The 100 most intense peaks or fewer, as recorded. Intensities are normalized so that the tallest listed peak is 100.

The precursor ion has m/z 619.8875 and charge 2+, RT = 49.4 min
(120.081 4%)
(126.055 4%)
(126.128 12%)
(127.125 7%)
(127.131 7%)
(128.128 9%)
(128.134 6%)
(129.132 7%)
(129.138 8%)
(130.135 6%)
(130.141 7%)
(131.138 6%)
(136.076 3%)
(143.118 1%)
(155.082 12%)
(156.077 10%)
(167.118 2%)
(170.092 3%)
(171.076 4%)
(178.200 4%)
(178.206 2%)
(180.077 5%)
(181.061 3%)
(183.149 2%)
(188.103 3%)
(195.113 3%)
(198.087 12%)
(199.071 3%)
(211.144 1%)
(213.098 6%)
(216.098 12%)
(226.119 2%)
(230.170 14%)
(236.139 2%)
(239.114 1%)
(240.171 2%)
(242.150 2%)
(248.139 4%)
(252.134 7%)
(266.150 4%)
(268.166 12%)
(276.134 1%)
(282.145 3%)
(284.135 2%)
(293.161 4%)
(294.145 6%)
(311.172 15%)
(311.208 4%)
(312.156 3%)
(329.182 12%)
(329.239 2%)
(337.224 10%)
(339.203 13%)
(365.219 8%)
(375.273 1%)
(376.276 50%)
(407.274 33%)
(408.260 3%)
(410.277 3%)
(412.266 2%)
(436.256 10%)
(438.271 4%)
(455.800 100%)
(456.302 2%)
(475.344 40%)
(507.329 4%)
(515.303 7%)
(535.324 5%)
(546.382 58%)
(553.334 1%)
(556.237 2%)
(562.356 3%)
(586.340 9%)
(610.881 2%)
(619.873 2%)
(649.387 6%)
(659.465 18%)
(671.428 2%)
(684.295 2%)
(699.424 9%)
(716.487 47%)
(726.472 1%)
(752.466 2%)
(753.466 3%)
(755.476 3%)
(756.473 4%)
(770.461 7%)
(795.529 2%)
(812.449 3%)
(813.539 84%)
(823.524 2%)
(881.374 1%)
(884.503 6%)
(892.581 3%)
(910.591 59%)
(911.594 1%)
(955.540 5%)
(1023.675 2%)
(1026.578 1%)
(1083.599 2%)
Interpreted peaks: 376.276 y1; 475.344 y2; 546.382 y3; 659.465 y4; 716.487 y5; 813.539 y6; 407.274 y6++; 910.591 y7; 455.800 y7++; 1023.675 y8; 216.098 b2; 329.182 b3; 198.087 b2-H2O; 199.071 b2-NH3; 311.172 b3-H2O; 312.156 b3-NH3; 188.103 a2; 610.881 precursor-H2O++; 155.082 int PG; 167.118 int PP-CO; 183.149 int LP-CO; 195.113 int PP; 211.144 int LP; 242.150 int GLA; 252.134 int PPG; 268.166 int PGL; 339.203 int PGLA; 365.219 int LPPG; 436.256 int PPGLA; 438.271 int PGLAV; 535.324 int PPGLAV; 230.170 whole tag; 126.128 reporter ion; 127.125 reporter ion; 127.131 reporter ion; 128.128 reporter ion; 128.134 reporter ion; 129.132 reporter ion; 129.138 reporter ion; 130.135 reporter ion; 130.141 reporter ion; 131.138 reporter ion; 456.302 y7++ isotope; 911.594 y7 isotope
Putative peptide: QSLPPGLAVK(tmt) (prob. 0.99)
Mods: a TMT 6/10/11-plex tag on K10; Chemical formula: C54[13C]4H100N13[15N]O15; Theoretical neutral mass: 1237.7597 Da; Mass error: +0.6 ppm; Order not fixed by the main ion series: Q1-S2

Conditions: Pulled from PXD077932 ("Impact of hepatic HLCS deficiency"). The sample derives from Mus musculus. Protease: trypsin. Instrument: Orbitrap Fusion Lumos, HCD.